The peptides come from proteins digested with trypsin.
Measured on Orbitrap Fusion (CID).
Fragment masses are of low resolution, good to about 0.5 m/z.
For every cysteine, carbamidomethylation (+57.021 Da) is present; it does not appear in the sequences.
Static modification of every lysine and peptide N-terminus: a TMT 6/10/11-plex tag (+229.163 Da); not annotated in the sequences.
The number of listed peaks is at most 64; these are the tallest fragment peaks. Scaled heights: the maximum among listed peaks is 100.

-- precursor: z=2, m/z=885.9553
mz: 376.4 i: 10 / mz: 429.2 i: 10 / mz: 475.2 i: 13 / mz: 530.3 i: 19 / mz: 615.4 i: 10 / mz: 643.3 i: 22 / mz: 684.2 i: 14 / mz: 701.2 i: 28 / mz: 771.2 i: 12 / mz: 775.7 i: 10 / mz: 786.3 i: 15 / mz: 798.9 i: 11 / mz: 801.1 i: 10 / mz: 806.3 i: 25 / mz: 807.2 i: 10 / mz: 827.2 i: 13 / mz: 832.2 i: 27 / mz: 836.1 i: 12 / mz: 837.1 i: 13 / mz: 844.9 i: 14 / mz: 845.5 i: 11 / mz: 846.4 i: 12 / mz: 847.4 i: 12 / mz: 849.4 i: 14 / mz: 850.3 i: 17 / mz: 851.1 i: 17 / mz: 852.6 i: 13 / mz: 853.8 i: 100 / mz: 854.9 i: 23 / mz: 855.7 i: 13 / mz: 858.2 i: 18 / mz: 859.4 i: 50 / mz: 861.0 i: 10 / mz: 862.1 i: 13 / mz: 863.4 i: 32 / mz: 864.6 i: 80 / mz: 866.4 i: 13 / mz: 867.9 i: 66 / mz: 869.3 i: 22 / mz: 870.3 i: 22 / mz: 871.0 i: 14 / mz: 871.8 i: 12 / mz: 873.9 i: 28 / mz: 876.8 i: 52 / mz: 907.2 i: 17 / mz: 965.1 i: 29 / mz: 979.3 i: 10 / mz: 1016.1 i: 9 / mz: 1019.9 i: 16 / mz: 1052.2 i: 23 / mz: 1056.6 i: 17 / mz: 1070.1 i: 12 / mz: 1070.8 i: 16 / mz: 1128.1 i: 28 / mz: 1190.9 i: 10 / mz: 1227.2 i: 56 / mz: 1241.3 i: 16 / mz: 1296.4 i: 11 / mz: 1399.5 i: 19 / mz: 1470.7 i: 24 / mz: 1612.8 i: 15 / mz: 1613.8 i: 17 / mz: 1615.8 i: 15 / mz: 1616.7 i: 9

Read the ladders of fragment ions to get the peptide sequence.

For the precursor at m/z 885.9553 in charge state 2+, the neutral mass is 1769.896 Da.

Starting from water plus a proton (19.018), the y series reads from the C-terminus:
y ion 475.2: +456.2 = a gap that could be K(+229.16) + V
y ion 701.2: +226.0 = a gap that could be E + P, or L/I + L/I
y ion 864.6: +163.4 = Y
y ion 965.1: +100.5 = T
y ion 1128.1: +163.0 = Y
y ion 1241.3: +113.2 = L/I
y ion 1399.5: +158.2 = a gap that could be A + S, or G + T
y ion 1470.7: +71.2 = A
From: last y ion; to: whole peptide (MH+); difference: 300.2 = A with the terminal +229.16

b ions in order from the N-terminus, measured from a proton (1.007):
b ion 429.2: +428.2 = a gap that could be A + Q, after taking off the terminal +229.16
b ion 530.3: +101.1 = T
b ion 643.3: +113.0 = L/I
b ion 806.3: +163.0 = Y
b ion 907.2: +100.9 = T
b ion 1296.4: +389.2 = residues left unassigned
End of the b ladder to MH+ - H2O: 456.5 = a gap that could be K(+229.16) + V

From b 429.2, y 1399.5 and the neutral mass: 56.8 = G

The steps fix AAGTLYTY[226.0][456.2], where a mass stands for residues that they leave open. Mass does not tell L from I, so L stands for either.

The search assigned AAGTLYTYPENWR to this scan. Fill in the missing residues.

226.0 = PE (calculated 226.095)
456.2 = NWR (calculated 456.223)
Peptide mass: 1769.894 Da (calculated).

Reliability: 99%
Matched peaks: b(3) = 429.2, y(3) = 475.2, b(4) = 530.3, a(5) = 615.4, b(5) = 643.3, y(5)-NH3 = 684.2, y(5) = 701.2, b(6) = 806.3, b(6) 13C = 807.2, y(6) = 864.6, precursor-H2O++ = 876.8, b(7) = 907.2, y(7) = 965.1, y(8) = 1128.1, y(9) = 1241.3, b(10) = 1296.4, y(11) = 1399.5, y(12) = 1470.7